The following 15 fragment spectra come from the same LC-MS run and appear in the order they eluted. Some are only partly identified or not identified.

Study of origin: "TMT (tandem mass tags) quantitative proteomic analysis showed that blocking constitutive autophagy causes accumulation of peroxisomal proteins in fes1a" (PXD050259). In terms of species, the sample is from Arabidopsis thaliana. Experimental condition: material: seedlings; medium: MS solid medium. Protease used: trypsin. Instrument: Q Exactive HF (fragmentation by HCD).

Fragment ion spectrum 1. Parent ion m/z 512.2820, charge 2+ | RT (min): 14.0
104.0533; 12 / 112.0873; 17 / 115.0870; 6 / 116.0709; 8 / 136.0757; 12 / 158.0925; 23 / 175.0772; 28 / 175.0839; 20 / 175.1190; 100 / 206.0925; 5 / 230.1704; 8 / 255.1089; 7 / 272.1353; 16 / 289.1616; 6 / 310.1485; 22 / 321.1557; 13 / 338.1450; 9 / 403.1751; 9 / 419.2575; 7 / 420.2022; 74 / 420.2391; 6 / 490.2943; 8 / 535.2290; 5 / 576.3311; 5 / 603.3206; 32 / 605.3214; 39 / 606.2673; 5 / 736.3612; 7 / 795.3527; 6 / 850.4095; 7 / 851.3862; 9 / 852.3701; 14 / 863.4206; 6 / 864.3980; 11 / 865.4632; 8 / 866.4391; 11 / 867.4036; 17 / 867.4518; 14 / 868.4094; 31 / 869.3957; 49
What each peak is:
- y1 +R, 175.12
- y2 +N, 289.16
- y6, 603.32
- b1 +[TMTpro]-D, 420.24
- b3 +VG, 576.33
- y1-NH3, 158.09
- y2-NH3, 272.14
- immonium R-NH3, 112.09
Top candidate: [TMTpro]-DVGASNR isolated at M+1 (confidence 95%)
Formula: C35[13C]7H72N12[15N]2O15
Theoretical neutral mass: 1021.5477 Da

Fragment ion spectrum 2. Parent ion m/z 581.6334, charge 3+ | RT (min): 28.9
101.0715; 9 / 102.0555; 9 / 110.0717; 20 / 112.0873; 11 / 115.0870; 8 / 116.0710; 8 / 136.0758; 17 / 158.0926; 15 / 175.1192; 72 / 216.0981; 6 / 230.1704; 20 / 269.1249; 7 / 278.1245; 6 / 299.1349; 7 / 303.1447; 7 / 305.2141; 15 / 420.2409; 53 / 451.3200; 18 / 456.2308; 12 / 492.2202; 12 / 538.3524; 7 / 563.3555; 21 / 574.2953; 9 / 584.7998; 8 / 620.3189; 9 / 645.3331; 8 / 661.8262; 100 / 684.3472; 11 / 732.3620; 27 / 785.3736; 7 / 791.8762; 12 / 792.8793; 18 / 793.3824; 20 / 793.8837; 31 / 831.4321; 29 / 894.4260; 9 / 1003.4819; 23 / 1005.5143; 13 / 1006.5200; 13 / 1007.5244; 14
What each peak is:
- y1 +R, 175.12
- y5, 574.30
- y6 +A, 645.33
- y7 +S, 732.36
- y8 +V, 831.43
- y10 +GD, 1003.48
- y12(2+) +YR, 661.83
- b1 +[TMTpro]-D, 420.24
- b5(2+), 456.23
- b8(2+) +VSA, 584.80
- b9(2+) +A, 620.32
- b10(2+) +Q, 684.35
- y1-NH3, 158.09
- b5-NH3, 894.43
- int. YRGD, 492.22
- immonium Q, 101.07
- immonium E, 102.06
- immonium R-NH3, 112.09
- immonium Y, 136.08
- whole tag, 305.21
Top candidate: [TMTpro]-DYRGDVSAAQAER isolated at M+1 (confidence 99%)
Formula: C66[13C]7H117N21[15N]2O26
Theoretical neutral mass: 1740.8716 Da

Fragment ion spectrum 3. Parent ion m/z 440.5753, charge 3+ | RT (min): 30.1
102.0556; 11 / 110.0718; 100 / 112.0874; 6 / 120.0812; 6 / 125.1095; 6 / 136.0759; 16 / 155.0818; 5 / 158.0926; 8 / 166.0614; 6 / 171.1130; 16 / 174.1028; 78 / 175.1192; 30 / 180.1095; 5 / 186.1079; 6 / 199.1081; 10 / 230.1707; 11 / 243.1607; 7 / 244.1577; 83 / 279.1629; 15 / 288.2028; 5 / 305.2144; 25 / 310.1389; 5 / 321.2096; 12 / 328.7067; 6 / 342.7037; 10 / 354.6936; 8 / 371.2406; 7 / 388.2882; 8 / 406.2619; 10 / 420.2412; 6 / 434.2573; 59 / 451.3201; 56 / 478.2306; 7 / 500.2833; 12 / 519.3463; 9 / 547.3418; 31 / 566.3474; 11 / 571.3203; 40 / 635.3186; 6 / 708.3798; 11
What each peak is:
- y1 +R, 175.12
- y2 +L, 288.20
- y5 +AEM[Oxidation], 635.32
- b1 +[TMTpro]-E, 434.26
- b2 +I, 547.34
- b3(2+) +H, 342.70
- y1-NH3, 158.09
- y3-CH4SO, 371.24
- y4-CH4SO, 500.28
- y5-CH4SO, 571.32
- y6-CH4SO, 708.38
- a1, 406.26
- a2, 519.35
- immonium E, 102.06
- immonium H, 110.07
- immonium R-NH3, 112.09
- whole tag, 305.21
Top candidate: [TMTpro]-EIHAEM[Oxidation]LR isolated at M+1 (confidence 98%)
Formula: C50[13C]7H96N14[15N]2O17S
Theoretical neutral mass: 1317.7036 Da

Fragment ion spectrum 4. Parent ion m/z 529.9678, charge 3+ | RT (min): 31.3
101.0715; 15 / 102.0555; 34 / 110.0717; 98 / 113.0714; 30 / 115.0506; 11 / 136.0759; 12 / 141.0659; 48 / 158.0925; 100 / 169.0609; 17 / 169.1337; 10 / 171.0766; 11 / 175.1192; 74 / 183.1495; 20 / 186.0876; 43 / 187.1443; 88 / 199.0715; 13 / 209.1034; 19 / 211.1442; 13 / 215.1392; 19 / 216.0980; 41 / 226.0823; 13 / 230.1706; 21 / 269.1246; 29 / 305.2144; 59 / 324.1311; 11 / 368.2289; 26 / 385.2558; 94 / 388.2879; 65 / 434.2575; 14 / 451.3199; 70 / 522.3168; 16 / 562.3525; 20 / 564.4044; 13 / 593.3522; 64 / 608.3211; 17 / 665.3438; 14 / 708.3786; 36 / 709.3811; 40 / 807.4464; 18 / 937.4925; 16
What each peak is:
- y1 +K[TMTpro], 451.32
- y2 +I, 564.40
- b1 +[TMTpro]-E, 434.26
- b3 +SS, 608.32
- b4 +G, 665.34
- immonium Q, 101.07
- immonium E, 102.06
- whole tag, 305.21
Top candidate: [TMTpro]-ESSGQETIK[TMTpro] isolated at M+1 (confidence 80%)

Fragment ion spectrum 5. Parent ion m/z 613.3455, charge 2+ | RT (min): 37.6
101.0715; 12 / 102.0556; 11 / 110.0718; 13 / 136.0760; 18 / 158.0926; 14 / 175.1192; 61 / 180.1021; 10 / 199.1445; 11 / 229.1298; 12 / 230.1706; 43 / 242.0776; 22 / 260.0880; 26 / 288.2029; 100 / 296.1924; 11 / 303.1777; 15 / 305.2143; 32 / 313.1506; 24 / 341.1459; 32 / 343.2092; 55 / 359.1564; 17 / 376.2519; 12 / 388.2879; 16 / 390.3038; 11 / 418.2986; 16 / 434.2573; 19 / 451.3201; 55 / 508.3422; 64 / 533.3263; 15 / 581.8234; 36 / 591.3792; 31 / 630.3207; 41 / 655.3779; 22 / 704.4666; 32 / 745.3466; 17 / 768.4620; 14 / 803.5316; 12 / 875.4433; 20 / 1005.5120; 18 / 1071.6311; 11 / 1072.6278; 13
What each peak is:
- y1 +K[TMTpro], 451.32
- y2 +G, 508.34
- y3 +M[Oxidation], 655.38
- y4 +L, 768.46
- b3 +GDS, 260.09
- b4 +V, 359.16
- y3-CH4SO, 591.38
- y4-CH4SO, 704.47
- y5-CH4SO, 803.53
- b3-H2O, 242.08
- b4-H2O, 341.15
- whole tag, 305.21
Top candidate: GDSVVLM[Oxidation]GK[TMTpro] (confidence 99%)
Formula: C46[13C]7H93N11[15N]2O17S
Theoretical neutral mass: 1224.6709 Da

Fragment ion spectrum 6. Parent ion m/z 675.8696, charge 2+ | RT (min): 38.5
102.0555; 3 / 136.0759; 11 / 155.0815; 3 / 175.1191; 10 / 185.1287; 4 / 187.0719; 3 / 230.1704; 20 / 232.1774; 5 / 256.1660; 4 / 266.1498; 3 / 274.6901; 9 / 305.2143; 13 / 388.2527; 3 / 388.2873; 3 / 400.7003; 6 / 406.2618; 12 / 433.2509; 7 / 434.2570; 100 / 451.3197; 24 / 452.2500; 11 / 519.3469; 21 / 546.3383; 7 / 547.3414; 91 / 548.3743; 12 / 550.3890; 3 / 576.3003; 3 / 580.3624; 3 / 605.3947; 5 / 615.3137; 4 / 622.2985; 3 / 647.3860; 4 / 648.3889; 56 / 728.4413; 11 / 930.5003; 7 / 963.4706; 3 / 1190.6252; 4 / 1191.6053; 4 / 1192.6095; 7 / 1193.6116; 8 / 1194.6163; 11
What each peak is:
- y1 +R, 175.12
- y7, 728.44
- y9 +SD, 930.50
- b3 +[TMTpro]-DSD, 622.30
- b7, 963.47
- whole tag, 305.21
Top candidate: [TMTpro]-DSDVGANVIR isolated at M+1 (confidence 50%)

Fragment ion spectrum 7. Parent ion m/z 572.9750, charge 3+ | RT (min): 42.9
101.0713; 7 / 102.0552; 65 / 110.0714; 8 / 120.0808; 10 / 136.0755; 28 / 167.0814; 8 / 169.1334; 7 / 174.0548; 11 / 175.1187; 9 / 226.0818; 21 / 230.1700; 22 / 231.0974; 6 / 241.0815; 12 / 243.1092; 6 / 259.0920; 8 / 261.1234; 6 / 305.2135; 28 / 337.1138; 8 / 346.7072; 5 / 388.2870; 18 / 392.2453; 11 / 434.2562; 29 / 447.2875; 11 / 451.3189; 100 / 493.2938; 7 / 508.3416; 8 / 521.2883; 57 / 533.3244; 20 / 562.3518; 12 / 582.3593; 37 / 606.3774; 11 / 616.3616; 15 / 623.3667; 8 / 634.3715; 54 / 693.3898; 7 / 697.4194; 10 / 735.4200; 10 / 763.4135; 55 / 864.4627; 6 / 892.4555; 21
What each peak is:
- y1 +K[TMTpro], 451.32
- y2 +M, 582.36
- b1 +[TMTpro]-S, 392.25
- b2 +E, 521.29
- b3 +L, 634.37
- b4 +E, 763.41
- b5 +E, 892.46
- y3-NH3, 693.39
- b3-H2O, 616.36
- a2, 493.29
- a3, 606.38
- a4, 735.42
- a5, 864.46
- int. EE-CO, 231.10
- int. EE-H2O, 241.08
- int. NQ, 243.11
- int. EE, 259.09
- immonium Q, 101.07
- immonium E, 102.06
- whole tag, 305.21
Top candidate: [TMTpro]-SELEENQMK[TMTpro] isolated at M+1 (confidence 95%)
Formula: C60[13C]14H124N14[15N]4O25S
Theoretical neutral mass: 1714.9057 Da
Species: Arabidopsis thaliana

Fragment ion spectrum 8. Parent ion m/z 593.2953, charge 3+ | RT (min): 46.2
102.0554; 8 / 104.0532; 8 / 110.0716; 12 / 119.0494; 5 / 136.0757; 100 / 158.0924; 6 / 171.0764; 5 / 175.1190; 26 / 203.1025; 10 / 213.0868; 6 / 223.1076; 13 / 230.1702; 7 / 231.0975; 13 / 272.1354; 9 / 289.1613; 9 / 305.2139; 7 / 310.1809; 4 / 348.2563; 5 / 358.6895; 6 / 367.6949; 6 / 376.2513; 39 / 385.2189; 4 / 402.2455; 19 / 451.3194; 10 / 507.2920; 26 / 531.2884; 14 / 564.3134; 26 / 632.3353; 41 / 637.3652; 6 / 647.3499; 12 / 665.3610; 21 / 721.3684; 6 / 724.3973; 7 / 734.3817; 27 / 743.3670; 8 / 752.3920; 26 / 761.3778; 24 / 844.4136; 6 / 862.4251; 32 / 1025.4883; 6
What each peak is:
- y1 +R, 175.12
- y2 +N, 289.16
- y3 +L, 402.25
- y4 +E, 531.29
- y5 +T, 632.34
- y6 +E, 761.38
- y7 +T, 862.43
- y8 +Y, 1025.49
- b1 +[TMTpro]-A, 376.25
- b2 +M, 507.29
- b3 +G, 564.31
- b4 +T, 665.36
- b5 +S, 752.39
- y1-NH3, 158.09
- y2-NH3, 272.14
- y3-NH3, 385.22
- y6-H2O, 743.37
- y7-H2O, 844.41
- b4-H2O, 647.35
- b5-H2O, 734.38
- a1, 348.26
- a4, 637.37
- a5, 724.40
- int. TE-CO, 203.10
- int. TE-H2O, 213.09
- int. TE, 231.10
- immonium E, 102.06
- immonium M, 104.05
- immonium Y, 136.08
- whole tag, 305.21
Top candidate: [TMTpro]-AMGTSYTETELNR isolated at M+1 (confidence 99%)
Formula: C68[13C]7H122N18[15N]2O27S
Theoretical neutral mass: 1775.8685 Da
Species: Arabidopsis thaliana

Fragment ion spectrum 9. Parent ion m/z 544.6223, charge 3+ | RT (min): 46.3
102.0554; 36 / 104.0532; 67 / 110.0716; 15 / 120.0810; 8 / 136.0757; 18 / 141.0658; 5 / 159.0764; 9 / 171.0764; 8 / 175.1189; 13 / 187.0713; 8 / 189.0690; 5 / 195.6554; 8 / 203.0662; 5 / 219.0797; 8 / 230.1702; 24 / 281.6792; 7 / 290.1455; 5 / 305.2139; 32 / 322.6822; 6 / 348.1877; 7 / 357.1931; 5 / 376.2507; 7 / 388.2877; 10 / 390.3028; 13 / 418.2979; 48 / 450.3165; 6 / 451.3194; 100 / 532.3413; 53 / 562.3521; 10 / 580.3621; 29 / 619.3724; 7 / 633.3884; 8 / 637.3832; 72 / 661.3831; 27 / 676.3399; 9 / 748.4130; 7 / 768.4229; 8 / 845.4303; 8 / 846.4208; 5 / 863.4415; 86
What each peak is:
- y1 +K[TMTpro], 451.32
- y2 +E, 580.36
- y3 +G, 637.38
- y4 +M, 768.42
- b1 +[TMTpro]-L, 418.30
- b2 +N, 532.34
- b3 +E, 661.38
- b4 +S, 748.41
- b5 +D, 863.44
- y2-H2O, 562.35
- y2-H2O(2+), 281.68
- y3-H2O, 619.37
- b5-H2O, 845.43
- b5-NH3, 846.42
- a1, 390.30
- a3, 633.39
- int. GE-CO, 159.08
- int. GE, 187.07
- int. MG, 189.07
- int. SD, 203.07
- immonium E, 102.06
- immonium M, 104.05
- whole tag, 305.21
Top candidate: [TMTpro]-LNESDMGEK[TMTpro] isolated at M+1 (confidence 90%)
Formula: C56[13C]14H117N13[15N]4O24S
Theoretical neutral mass: 1629.8529 Da

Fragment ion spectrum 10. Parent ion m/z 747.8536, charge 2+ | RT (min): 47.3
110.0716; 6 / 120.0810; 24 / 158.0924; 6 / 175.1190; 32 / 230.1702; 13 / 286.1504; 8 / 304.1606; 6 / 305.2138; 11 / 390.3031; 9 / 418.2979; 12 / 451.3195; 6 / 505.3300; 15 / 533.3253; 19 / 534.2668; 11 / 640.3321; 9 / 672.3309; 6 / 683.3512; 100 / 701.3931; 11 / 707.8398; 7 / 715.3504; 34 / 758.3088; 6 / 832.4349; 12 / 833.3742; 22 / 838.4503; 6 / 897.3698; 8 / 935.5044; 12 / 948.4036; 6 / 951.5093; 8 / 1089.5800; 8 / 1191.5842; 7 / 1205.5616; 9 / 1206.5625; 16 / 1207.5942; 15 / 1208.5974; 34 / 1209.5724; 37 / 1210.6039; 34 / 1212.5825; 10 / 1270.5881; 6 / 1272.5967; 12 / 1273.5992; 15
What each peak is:
- y1 +R, 175.12
- y2 +E, 304.16
- b1 +[TMTpro]-L, 418.30
- b2 +D, 533.33
- y1-NH3, 158.09
- y2-H2O, 286.15
- b5-CH4SO, 832.43
- a1, 390.30
- a2, 505.33
- precursor-CH4SO(2+), 715.35
- whole tag, 305.21
Top candidate: [TMTpro]-LDM[Oxidation]SEYMER isolated at M+1 (confidence 60%); else [TMTpro]-LDMSEYM[Oxidation]ER isolated at M+1 (confidence 40%)
Positional isomers that this scan does not fully resolve.

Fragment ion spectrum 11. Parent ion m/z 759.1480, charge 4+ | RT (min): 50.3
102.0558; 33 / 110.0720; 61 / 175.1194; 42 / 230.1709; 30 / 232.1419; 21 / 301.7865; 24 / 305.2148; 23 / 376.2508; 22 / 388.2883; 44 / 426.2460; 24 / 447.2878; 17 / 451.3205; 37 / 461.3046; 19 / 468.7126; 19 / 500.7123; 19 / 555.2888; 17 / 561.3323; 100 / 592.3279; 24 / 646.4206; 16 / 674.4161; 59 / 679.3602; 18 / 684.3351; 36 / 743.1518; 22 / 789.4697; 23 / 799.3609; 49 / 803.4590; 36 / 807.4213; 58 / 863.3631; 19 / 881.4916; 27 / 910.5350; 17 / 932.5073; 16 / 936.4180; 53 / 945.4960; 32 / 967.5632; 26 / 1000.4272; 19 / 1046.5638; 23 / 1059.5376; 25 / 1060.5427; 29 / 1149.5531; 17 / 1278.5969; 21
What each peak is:
- y1 +R, 175.12
- y7, 863.36
- y8 +H, 1000.43
- y8(2+), 500.71
- b1 +[TMTpro]-A, 376.25
- b2 +A, 447.29
- b3 +N, 561.33
- b4 +L, 674.42
- b5 +E, 803.46
- b6 +E, 932.51
- b7 +N, 1046.56
- b9(2+) +VK[TMTpro], 789.47
- b11(2+) +IE, 910.54
- b12(2+) +N, 967.56
- y4-CH4SO, 426.25
- y5-CH4SO, 555.29
- y6-CH4SO, 684.34
- y7-CH4SO, 799.36
- y8-CH4SO, 936.42
- y8-CH4SO(2+), 468.71
- a4, 646.42
- immonium E, 102.06
- immonium H, 110.07
- whole tag, 305.21
Top candidate: [TMTpro]-AANLEENVK[TMTpro]IENVHDEEAPM[Oxidation]R isolated at M+1 (confidence 98%)
Formula: C116[13C]14H212N32[15N]4O44S
Theoretical neutral mass: 3031.5530 Da

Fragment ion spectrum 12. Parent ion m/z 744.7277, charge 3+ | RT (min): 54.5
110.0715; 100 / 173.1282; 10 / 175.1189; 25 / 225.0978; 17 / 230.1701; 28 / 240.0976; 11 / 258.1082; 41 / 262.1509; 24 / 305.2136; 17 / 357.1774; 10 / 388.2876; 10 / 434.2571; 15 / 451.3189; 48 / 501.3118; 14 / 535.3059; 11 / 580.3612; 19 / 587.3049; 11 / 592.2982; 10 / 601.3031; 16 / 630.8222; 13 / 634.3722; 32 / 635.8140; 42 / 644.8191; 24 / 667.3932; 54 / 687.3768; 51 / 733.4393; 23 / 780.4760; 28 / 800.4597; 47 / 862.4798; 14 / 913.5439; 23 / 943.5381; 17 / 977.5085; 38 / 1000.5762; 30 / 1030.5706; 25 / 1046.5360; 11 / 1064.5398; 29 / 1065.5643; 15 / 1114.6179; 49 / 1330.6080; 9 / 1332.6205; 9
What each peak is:
- y1 +K[TMTpro], 451.32
- y2 +E, 580.36
- y3 +S, 667.39
- y4 +L, 780.48
- y5 +Y, 943.54
- y6 +S, 1030.57
- b1 +[TMTpro]-E, 434.26
- b2 +T, 535.31
- b3 +V, 634.37
- b4 +V, 733.44
- b5 +E, 862.48
- b6 +D, 977.51
- b7 +S, 1064.54
- b8(2+) +H, 601.30
- b9(2+) +S, 644.82
- b7-H2O, 1046.54
- b8-H2O(2+), 592.30
- b9-H2O(2+), 635.81
- int. SH, 225.10
- immonium H, 110.07
- whole tag, 305.21
Top candidate: [TMTpro]-ETVVEDSHSYLSEK[TMTpro] isolated at M+1 (confidence 99%)
Formula: C85[13C]14H157N19[15N]4O34
Theoretical neutral mass: 2230.1614 Da

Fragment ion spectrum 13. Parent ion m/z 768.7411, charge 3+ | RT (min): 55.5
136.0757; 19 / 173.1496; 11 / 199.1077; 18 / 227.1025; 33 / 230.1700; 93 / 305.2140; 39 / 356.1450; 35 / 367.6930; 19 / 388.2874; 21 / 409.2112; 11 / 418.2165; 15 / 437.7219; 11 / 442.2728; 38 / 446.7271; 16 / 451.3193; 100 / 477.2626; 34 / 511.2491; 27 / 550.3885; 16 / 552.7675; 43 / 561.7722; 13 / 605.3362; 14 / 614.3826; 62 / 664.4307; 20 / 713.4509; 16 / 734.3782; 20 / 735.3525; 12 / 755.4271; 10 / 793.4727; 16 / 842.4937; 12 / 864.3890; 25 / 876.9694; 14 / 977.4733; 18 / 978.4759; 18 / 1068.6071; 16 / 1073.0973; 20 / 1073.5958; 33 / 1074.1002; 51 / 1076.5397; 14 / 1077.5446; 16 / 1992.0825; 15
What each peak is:
- y1 +K[TMTpro], 451.32
- y2 +Y, 614.38
- y3 +V, 713.45
- y4 +E, 842.49
- b1 +[TMTpro]-H, 442.27
- b2 +Y, 605.34
- b3 +E, 734.38
- b3(2+), 367.69
- b4(2+) +T, 418.22
- b5(2+) +G, 446.73
- b6(2+) +E, 511.25
- b7(2+) +T, 561.77
- y5-H2O(2+), 477.26
- b4-H2O(2+), 409.21
- b5-H2O(2+), 437.72
- b7-H2O(2+), 552.77
- int. PE-CO, 199.11
- int. PE, 227.10
- int. PEE, 356.15
- immonium Y, 136.08
- whole tag, 305.21
Top candidate: [TMTpro]-HYETGETLPEEVYK[TMTpro] isolated at M+1 (confidence 99%)
Formula: C92[13C]14H161N19[15N]4O33
Theoretical neutral mass: 2302.1978 Da

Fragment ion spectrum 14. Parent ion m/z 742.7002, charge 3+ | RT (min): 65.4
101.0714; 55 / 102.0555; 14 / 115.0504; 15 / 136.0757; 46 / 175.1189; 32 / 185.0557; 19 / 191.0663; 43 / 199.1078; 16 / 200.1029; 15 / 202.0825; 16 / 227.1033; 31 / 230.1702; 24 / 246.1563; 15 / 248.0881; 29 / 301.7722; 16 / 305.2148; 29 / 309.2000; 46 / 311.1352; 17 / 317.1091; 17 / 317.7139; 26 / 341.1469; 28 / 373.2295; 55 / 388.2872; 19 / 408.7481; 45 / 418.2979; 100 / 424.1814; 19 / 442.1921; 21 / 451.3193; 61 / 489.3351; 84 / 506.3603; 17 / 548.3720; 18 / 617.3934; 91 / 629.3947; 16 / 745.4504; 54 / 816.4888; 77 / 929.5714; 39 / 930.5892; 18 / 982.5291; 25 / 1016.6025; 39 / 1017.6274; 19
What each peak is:
- y2 +GD, 191.07
- y3 +G, 248.09
- b1 +[TMTpro]-I, 418.30
- b2 +A, 489.34
- b3 +Q, 617.39
- b4 +Q, 745.45
- b5 +A, 816.49
- b6 +L, 929.57
- b7 +S, 1016.60
- y4-H2O, 317.11
- int. GG, 115.05
- int. PE-CO, 199.11
- int. AQ, 200.10
- int. SGG, 202.08
- int. PE, 227.10
- int. PEN, 341.15
- int. PENT, 442.19
- immonium Q, 101.07
- immonium E, 102.06
- immonium Y, 136.08
- whole tag, 305.21
Top candidate: [TMTpro]-IAQQALSPENTYGVDSGGD (confidence 99%)
Formula: C88[13C]7H149N23[15N]2O36
Theoretical neutral mass: 2225.0773 Da

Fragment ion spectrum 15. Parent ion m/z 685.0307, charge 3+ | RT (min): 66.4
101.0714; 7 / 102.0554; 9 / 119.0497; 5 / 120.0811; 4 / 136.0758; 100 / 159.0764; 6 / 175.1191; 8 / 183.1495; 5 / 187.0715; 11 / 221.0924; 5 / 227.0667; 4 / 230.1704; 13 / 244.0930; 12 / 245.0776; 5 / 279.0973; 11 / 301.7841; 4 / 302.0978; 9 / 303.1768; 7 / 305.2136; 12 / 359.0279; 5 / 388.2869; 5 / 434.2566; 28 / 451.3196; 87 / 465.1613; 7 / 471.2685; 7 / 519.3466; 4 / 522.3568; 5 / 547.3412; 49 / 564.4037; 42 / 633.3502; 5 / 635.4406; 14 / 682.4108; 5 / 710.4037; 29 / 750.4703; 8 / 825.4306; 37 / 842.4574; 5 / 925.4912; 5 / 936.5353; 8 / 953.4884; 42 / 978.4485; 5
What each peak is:
- y1 +K[TMTpro], 451.32
- y2 +L, 564.40
- y3 +A, 635.44
- y4 +D, 750.47
- y6 +GE, 936.54
- b1 +[TMTpro]-E, 434.26
- b2 +I, 547.34
- b3 +Y, 710.40
- b4 +D, 825.43
- b5 +Q, 953.49
- a2, 519.35
- a3, 682.41
- a5, 925.49
- int. GE-CO, 159.08
- int. GE, 187.07
- int. YG, 221.09
- int. ED-H2O, 227.07
- int. DQ, 244.09
- int. ED, 245.08
- int. YD, 279.10
- int. GED, 302.10
- int. YGED, 465.16
- immonium Q, 101.07
- immonium E, 102.06
- immonium Y, 136.08
- whole tag, 305.21
Top candidate: [TMTpro]-EIYDQYGEDALK[TMTpro] isolated at M+1 (confidence 99%)
Formula: C80[13C]14H144N16[15N]4O30
Theoretical neutral mass: 2051.0708 Da